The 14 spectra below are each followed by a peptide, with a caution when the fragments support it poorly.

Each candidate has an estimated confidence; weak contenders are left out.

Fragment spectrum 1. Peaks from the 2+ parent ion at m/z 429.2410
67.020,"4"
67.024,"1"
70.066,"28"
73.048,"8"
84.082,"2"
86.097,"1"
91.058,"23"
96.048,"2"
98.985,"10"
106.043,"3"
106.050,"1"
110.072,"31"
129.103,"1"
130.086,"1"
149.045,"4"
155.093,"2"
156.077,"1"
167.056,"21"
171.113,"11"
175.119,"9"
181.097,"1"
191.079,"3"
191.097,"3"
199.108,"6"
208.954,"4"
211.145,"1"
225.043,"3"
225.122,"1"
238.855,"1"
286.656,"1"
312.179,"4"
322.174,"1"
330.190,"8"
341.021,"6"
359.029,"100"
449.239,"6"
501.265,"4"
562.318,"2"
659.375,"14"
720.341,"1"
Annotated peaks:
70.066,imm(P)
86.097,imm(L/I)
110.072,imm(H)
171.113,a2
175.119,y1
181.097,b2-H2O
199.108,b2
312.179,y2
330.190,y5^2
449.239,y3
562.318,y4
659.375,y5
Candidate: PTPLHHR
Estimated probability: 99%
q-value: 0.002
Protein match: Ferritin-like domain-containing protein (SRIMR7_27815, A0ABY3Z868)
Order not fixed by the main ion series: P1-T2

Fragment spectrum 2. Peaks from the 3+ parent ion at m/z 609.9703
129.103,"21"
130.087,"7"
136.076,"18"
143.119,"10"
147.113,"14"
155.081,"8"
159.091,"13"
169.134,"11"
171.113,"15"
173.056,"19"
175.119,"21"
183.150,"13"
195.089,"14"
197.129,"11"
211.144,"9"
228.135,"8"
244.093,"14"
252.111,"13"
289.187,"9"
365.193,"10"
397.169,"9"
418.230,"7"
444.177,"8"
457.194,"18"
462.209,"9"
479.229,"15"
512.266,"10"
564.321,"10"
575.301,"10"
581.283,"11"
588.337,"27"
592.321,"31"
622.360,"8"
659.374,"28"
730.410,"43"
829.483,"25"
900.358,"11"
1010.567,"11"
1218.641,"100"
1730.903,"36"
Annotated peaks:
129.103,y1-H2O
130.087,y1-NH3
147.113,y1
173.056,b2
244.093,b3
289.187,y3
418.230,y4
444.177,b5
457.194,internal PTEE
588.337,y6
659.374,y7
730.410,y8
829.483,y9
900.358,b9
Candidate: DGAEAPTEEVVAAGLEAAK
Estimated probability: 99%
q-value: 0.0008
Protein match: Polyribonucleotide nucleotidyltransferase (pnp, A0ABY3YWZ8)
Order not fixed by the main ion series: D1-G2, E4-A5, P6-E9, G14-L15

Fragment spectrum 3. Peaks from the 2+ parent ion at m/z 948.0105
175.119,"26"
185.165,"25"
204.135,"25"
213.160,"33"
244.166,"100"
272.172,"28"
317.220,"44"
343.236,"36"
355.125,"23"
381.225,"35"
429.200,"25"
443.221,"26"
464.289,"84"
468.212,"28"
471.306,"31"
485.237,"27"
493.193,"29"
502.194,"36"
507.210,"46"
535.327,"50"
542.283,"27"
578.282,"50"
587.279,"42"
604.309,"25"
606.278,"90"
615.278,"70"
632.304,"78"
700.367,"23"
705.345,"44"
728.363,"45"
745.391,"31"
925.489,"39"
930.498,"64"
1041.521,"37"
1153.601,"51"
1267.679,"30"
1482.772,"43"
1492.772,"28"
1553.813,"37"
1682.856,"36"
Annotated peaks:
175.119,y1
185.165,a2
213.160,b2
272.172,y2
471.306,y4
925.489,y8
1153.601,y10
Candidate: VLEAGGTLLDTTHDAKPR with an M+1 precursor
Estimated probability: 90%
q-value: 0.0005
Protein match: Glyoxalase-like domain protein (SRIMR7_32695, A0ABY3ZAW7)
Order not fixed by the main ion series: V1-L2, E3-L8, L9-D10, T11-D14, A15-K16

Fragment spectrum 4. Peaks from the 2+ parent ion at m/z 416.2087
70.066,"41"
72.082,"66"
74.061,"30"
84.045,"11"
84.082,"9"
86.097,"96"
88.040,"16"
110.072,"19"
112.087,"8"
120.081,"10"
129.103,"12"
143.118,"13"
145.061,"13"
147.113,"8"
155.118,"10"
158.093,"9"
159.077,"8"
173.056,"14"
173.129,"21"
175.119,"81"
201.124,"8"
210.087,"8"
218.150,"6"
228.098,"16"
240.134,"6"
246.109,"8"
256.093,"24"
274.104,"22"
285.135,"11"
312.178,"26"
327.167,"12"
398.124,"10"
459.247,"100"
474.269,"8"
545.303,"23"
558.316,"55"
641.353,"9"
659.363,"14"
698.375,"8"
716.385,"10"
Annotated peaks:
72.082,imm(V)
74.061,imm(T)
88.040,a1
110.072,imm(H)
112.087,imm(R-NH3)
120.081,imm(F)
145.061,a2
158.093,y1-NH3
159.077,internal GT
173.056,b2
173.129,internal TV-CO
175.119,y1
201.124,internal TV
246.109,a3
256.093,b3-H2O
274.104,b3
285.135,internal FH
312.178,y2
459.247,y3
558.316,y4
641.353,y5-H2O
659.363,y5
698.375,y6-H2O
716.385,y6
Candidate: DGTVFHR
Estimated probability: 99%
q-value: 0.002
Protein match: Peptidyl-prolyl cis-trans isomerase (cypB, A0ABY3Z7H8)
Specificity: one end was not made by the enzyme
Order not fixed by the main ion series: none

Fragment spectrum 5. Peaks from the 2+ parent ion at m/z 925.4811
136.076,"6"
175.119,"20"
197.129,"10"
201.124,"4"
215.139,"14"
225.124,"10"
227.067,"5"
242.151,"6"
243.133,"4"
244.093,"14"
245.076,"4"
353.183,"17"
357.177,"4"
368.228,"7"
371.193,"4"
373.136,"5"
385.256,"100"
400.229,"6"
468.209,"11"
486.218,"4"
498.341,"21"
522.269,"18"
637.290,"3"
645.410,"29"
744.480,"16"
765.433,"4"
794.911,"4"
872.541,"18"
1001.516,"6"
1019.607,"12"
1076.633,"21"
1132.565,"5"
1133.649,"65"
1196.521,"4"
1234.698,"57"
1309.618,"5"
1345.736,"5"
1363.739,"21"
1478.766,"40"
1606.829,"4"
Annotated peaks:
175.119,y1
215.139,a2
225.124,b2-H2O
227.067,internal DE-H2O
242.151,internal LQ
243.133,b2
244.093,internal QD
245.076,internal DE
353.183,b3-H2O
357.177,internal LQD
368.228,y3-NH3
371.193,b3
373.136,internal QDE
385.256,y3
468.209,b4-H2O
486.218,b4
498.341,y4
522.269,internal FQVF
645.410,y5
744.480,y6
794.911,y14-H2O^2
872.541,y7
1019.607,y8
1076.633,y9
1133.649,y10
1234.698,y11
1345.736,y12-H2O
1363.739,y12
1478.766,y13
1606.829,y14
Candidate: ELQDETGGFQVFIPLR with an M+1 precursor
Estimated probability: 99%
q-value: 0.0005
Protein match: Aminodeoxyfutalosine synthase (mqnE1, A0ABY3Z389)
Order not fixed by the main ion series: E1-L2, P14-L15

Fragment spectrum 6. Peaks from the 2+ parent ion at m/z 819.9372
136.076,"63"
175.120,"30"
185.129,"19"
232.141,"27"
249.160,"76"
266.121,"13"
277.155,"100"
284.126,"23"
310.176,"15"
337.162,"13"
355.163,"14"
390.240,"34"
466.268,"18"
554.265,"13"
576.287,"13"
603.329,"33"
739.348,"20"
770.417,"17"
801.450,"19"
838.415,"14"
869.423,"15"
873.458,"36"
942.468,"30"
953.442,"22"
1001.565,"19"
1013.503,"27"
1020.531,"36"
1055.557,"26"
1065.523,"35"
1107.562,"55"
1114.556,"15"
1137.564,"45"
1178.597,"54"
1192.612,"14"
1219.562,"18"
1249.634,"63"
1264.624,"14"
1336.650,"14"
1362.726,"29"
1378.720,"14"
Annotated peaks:
136.076,imm(Y)
185.129,internal LA
249.160,a2
277.155,b2
310.176,y2
390.240,b3
466.268,y4
603.329,y5
873.458,y8
1020.531,y9
1107.562,y10
1178.597,y11
1249.634,y12
1362.726,y13
Candidate: YLLAASFGNVHGVYK
Estimated probability: 99%
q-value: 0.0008
Protein match: Fructose-bisphosphate aldolase (fba2, A0ABY3Z4Z8)
Order not fixed by the main ion series: Y1-L2, G8-V10, G12-V13, Y14-K15

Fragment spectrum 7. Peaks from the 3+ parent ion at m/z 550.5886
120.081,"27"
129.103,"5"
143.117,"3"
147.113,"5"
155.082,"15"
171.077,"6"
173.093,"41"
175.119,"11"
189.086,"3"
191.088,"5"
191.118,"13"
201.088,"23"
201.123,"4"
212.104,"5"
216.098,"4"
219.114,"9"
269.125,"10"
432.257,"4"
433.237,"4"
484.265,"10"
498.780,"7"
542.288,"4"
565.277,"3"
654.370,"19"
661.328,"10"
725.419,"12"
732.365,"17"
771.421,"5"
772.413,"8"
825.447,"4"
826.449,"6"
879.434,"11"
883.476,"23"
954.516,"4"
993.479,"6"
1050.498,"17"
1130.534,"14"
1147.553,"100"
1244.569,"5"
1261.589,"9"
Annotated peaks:
120.081,imm(F)
129.103,y1-H2O
147.113,y1
155.082,internal PG
171.077,internal ST-H2O
173.093,a2
189.086,internal ST
191.118,internal FA-CO
201.088,b2
212.104,internal NP
216.098,internal TN
219.114,internal FA
269.125,internal NPG
432.257,y3
565.277,y10-H2O^2
661.328,y5
732.365,y6
879.434,y7
993.479,y8
1050.498,y9
1130.534,y10-NH3
1147.553,y10
1244.569,y11-NH3
1261.589,y11
Candidate: AESTNPGNFANDREK
Estimated probability: 99%
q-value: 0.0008
Protein match: Stress-induced bacterial acidophilic repeat motif protein (SRIMR7_27830, A0ABY3Z6N4)
Specificity: one end was not made by the enzyme
Order not fixed by the main ion series: A1-E2, S3-T4, N11-D12, R13-E14

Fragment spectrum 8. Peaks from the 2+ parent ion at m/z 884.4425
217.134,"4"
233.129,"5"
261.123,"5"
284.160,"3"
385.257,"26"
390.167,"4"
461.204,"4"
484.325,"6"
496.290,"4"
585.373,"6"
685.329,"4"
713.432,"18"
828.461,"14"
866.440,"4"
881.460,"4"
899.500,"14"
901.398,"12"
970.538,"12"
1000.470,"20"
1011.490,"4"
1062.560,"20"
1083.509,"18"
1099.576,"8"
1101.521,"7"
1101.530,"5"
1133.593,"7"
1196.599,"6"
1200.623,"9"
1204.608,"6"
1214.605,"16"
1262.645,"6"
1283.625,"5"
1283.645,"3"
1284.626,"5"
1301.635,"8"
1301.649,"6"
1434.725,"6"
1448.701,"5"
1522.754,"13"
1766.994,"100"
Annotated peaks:
217.134,a2
866.440,y7
1062.560,y9
1133.593,y10
1262.645,y11
1522.754,y13
Candidate: PFPYEAPVSQTLFDR with an M+1 precursor
Estimated probability: 90%
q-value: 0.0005
Protein match: Glutamate-1-semialdehyde 2,1-aminomutase (hemL2, A0ABY3Z3R8)
Order not fixed by the main ion series: P1-F2, P3-Y4, P7-V8, S9-R15

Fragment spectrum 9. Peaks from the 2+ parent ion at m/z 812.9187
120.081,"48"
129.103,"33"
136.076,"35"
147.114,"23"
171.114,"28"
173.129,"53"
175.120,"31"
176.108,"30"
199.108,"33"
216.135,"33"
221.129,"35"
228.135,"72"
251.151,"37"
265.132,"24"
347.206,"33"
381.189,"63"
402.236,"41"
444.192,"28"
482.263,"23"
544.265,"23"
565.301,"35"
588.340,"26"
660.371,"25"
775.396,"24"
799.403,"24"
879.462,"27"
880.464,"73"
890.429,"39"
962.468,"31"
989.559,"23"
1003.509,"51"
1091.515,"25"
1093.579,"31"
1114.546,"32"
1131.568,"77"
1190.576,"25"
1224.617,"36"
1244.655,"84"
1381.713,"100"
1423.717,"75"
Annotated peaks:
175.120,y1
216.135,a2
347.206,y3
381.189,b3
660.371,y6
775.396,y7
890.429,y8
1003.509,y9
1114.546,y10-NH3
1131.568,y10
1244.655,y11
1381.713,y12
Candidate: (+57.02)-SVHLQLDDVVDTAR
Estimated probability: 70%

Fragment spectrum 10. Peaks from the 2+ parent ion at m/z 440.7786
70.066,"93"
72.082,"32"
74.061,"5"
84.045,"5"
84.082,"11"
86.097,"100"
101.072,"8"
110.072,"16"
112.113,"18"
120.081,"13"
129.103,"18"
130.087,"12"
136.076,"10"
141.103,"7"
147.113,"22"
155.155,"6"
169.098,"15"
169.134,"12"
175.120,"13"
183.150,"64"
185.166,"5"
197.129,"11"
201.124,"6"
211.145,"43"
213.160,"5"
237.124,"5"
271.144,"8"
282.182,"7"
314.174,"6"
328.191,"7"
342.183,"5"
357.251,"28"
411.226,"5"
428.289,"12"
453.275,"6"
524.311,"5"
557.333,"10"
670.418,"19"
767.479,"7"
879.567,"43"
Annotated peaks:
70.066,imm(P)
84.045,imm(E-H2O)
84.082,imm(K-NH3)
86.097,imm(L/I)
112.113,a1
129.103,y1-H2O
130.087,y1-NH3
141.103,internal AP-CO
147.113,y1
169.098,internal AP
183.150,a2
211.145,b2
282.182,internal APL
314.174,internal ALE
357.251,y3
411.226,internal LEAP
428.289,y4
453.275,b4
524.311,b5
557.333,y5
670.418,y6
Candidate: (+26.02)-LALEAPLK
Estimated probability: 70%

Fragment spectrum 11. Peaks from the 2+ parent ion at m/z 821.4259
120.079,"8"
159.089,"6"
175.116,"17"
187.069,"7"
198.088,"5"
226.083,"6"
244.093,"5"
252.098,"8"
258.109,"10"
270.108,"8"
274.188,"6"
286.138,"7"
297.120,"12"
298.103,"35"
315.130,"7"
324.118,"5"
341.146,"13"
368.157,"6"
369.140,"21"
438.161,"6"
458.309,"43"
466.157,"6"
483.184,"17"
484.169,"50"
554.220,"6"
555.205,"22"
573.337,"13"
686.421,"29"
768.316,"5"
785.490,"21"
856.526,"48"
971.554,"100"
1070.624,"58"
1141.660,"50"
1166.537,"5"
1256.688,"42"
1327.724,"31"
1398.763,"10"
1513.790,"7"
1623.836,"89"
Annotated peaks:
175.116,y1
226.083,b2-H2O
244.093,b2
258.109,internal N(+0.98)AA
274.188,y2
286.138,internal DAV
297.120,b3-H2O
298.103,b3-NH3
315.130,b3
368.157,b4-H2O
369.140,b4-NH3
458.309,y4
483.184,b5-H2O
484.169,b5-NH3
554.220,b6-H2O
555.205,b6-NH3
573.337,y5
686.421,y6
768.316,b8-H2O
785.490,y7
856.526,y8
971.554,y9
1070.624,y10
1141.660,y11
1166.537,b12-H2O
1256.688,y12
1327.724,y13
1398.763,y14
1513.790,y15
Candidate: QN(+0.98)AADAVDAVLDAIVR
Estimated probability: 99%
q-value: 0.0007
Protein match: DNA-binding protein (SRIMR7_11350, A0ABY3YXR5)
Order not fixed by the main ion series: A13-I14

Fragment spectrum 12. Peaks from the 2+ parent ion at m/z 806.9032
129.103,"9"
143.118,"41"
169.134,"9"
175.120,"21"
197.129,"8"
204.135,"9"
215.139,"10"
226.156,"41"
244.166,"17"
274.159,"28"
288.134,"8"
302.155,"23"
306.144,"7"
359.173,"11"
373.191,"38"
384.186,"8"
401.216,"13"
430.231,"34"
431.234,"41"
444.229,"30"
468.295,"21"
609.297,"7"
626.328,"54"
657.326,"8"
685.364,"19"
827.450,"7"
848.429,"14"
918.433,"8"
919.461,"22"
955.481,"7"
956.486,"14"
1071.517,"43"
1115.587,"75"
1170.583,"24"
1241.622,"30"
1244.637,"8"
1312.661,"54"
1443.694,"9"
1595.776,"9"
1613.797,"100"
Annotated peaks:
143.118,a1
175.120,y1
274.159,a2
302.155,b2
373.191,b3
384.186,y3-NH3
401.216,y3
444.229,b4
609.297,y5-NH3
626.328,y5
955.481,y8
Candidate: (+57.02)-LMAAVDESIPQPER
Estimated probability: 75%

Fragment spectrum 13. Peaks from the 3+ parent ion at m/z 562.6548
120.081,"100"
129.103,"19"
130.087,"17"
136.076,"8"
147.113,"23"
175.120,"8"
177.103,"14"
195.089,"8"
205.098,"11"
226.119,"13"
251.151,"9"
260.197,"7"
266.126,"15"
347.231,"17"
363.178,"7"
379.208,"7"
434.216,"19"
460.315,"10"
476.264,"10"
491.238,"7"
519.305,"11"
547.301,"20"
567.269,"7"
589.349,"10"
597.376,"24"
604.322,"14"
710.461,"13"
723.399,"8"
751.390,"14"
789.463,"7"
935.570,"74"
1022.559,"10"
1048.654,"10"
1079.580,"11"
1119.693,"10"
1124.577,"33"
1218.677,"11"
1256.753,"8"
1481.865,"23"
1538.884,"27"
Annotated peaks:
120.081,imm(F)
129.103,y1-H2O
130.087,y1-NH3
147.113,y1
177.103,a2
195.089,internal GH
205.098,b2
226.119,internal PQ
251.151,internal LH
266.126,internal AGH
347.231,y3
363.178,internal PAGH
379.208,internal QLH
434.216,internal PAGHA
460.315,y4
476.264,internal PQLH
547.301,internal PAGHAL
567.269,b6
589.349,internal PQLHI
597.376,y5
710.461,y6
723.399,a8
751.390,b8
935.570,y8
1048.654,y9
1119.693,y10
1256.753,y11
1481.865,y14
1538.884,y15
Candidate: FGPAGHALPQLHITVK
Estimated probability: 99%
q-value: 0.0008
Protein match: Cytochrome bc1 complex Rieske iron-sulfur subunit (aioB, A0ABY3Z8I0)
Specificity: one end was not made by the enzyme
Order not fixed by the main ion series: P3-G5, P9-Q10, T14-V15

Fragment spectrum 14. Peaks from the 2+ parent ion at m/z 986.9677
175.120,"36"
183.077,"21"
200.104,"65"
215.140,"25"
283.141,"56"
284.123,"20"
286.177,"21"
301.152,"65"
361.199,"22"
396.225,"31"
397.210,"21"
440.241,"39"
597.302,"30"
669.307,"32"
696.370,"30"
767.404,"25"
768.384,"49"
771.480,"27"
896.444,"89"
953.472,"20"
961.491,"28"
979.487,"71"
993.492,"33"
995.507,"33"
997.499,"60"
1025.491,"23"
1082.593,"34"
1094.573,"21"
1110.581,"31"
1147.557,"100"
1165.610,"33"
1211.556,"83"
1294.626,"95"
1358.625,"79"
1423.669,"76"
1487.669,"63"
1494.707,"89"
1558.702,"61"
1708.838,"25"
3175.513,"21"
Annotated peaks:
175.120,y1
183.077,b2-NH3
200.104,b2
215.140,internal TL
283.141,b3-H2O
284.123,b3-NH3
286.177,internal TLA
301.152,b3
361.199,y2
396.225,b4-H2O
397.210,b4-NH3
768.384,y5
896.444,y6
961.491,y7-CH4SO
1025.491,y7
1147.557,y9-CH4SO
1211.556,y9
1294.626,y10-CH4SO
1358.625,y10
1423.669,y11-CH4SO
1487.669,y11
1494.707,y12-CH4SO
1558.702,y12
1708.838,y14-CH4SO
Candidate: AQTLAEFGEEQFM(+15.99)LWR with an M+1 precursor
Estimated probability: 99%
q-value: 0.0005
Protein match: 2,3-bisphosphoglycerate-dependent phosphoglycerate mutase (gpmA2, A0ABY3Z5M1)
Order not fixed by the main ion series: A1-Q2, G8-E9, F12-L14

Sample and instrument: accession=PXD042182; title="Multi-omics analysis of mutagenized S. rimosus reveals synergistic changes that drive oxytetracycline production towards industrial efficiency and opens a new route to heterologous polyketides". organism=Streptomyces rimosus subsp. rimosus. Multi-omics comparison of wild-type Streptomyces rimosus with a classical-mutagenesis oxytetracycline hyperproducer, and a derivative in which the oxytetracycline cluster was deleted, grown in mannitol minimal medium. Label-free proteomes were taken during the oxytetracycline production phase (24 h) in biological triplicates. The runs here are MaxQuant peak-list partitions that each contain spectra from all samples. Cleaved with trypsin. Spectrometer: Q Exactive HF. Charge deconvolution was applied to those fragments whose charge was readable.